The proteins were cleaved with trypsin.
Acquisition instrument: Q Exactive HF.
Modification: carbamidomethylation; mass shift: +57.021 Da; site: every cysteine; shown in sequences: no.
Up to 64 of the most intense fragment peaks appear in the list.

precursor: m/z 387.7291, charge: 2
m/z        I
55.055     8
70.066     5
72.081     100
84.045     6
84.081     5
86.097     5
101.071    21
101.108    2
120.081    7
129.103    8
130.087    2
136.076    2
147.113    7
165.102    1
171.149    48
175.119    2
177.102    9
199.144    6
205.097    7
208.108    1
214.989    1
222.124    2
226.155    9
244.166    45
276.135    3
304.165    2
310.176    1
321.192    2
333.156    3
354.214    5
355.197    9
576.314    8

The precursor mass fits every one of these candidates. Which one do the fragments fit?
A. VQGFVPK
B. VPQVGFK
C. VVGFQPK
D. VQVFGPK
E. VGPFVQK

C
Tally of matched b and y ions: 2 for A, 1 for B, 4 for C, 2 for D and 1 for E.

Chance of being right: 0.95
Fragment matches: P immonium 70.066; V immonium 72.081; Q-NH3 immonium 84.045; K-NH3 immonium 84.081; Q immonium 101.071; K immonium 101.108; F immonium 120.081; y1-H2O 129.103; y1-NH3 130.087; y1 147.113; a2 171.149; int(GF-CO) 177.102; b2 199.144; int(GF) 205.097; y2-H2O 226.155; y2 244.166; int(FQ) 276.135; int(VGF) 304.165; int(GFQ) 333.156; y3-H2O 354.214; y3-NH3 355.197; y5 576.314